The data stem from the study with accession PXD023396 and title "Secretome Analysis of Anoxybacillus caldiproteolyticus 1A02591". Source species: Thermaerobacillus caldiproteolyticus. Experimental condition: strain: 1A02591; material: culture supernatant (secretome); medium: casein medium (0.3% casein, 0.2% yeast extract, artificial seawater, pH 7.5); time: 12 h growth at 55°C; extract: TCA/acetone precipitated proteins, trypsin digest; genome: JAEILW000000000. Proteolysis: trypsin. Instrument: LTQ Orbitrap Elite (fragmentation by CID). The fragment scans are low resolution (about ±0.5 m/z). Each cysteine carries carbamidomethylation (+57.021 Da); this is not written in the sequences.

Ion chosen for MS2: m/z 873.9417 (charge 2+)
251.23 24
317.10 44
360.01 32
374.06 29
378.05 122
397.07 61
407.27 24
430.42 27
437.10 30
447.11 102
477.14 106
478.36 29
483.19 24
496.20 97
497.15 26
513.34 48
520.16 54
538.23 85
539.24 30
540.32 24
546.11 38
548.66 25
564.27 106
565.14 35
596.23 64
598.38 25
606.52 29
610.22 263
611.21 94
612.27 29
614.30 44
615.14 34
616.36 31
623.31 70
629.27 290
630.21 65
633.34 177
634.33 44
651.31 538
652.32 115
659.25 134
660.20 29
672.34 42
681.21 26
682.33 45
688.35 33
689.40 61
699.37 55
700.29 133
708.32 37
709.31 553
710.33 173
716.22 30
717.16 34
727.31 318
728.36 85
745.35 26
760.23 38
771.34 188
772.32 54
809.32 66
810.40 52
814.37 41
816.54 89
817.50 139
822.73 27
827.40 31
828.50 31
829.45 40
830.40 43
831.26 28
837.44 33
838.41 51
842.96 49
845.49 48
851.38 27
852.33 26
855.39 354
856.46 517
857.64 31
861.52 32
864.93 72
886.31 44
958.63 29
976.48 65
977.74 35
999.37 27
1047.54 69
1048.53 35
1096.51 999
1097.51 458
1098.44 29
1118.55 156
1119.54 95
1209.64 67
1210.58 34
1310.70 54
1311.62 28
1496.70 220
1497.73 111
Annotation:
| m/z | ion |
|---|---|
| 629.27 | y6 |
| 700.29 | y7 |
| 771.34 | y8 |
| 886.31 | y9 |
| 999.37 | y10 |
| 1096.51 | y11 |
| 1209.64 | y12 |
| 1310.70 | y13 |
| 1496.70 | y15 |
| 817.50 | y16^2+ |
| 251.23 | b2 |
| 437.10 | b4 |
| 538.23 | b5 |
| 651.31 | b6 |
| 861.52 | b8 |
| 976.48 | b9 |
| 1047.54 | b10 |
| 1118.55 | b11 |
| 682.33 | y7-H2O |
| 520.16 | b5-H2O |
| 633.34 | b6-H2O |
| 623.31 | a6 |
| 864.93 | precursor-H2O^2+ |
| 539.24 | b5 M+1 |
| 630.21 | y6 M+1 |
| 652.32 | b6 M+1 |
| 772.32 | y8 M+1 |
| 1048.53 | b10 M+1 |
| 1097.51 | y11 M+1 |
| 1119.54 | b11 M+1 |
| 1210.58 | y12 M+1 |
| 1497.73 | y15 M+1 |
Peptide call: IHGETIPLDAAPGGENR
Reliability: 99%
Alternative assignments: n/a
Chemical formula: C74H119N23O26 | Bonds covered: 10 of 16 | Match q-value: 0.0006 | From protein: Acyl-CoA reductase-like NAD-dependent aldehyde dehydrogenase (HNR31_002933, A0A7V9Z8R0) | Species: Thermaerobacillus caldiproteolyticus | Neutral mass: 1745.869 Da | Residues whose order the peaks leave open: G3-E4, P12-R17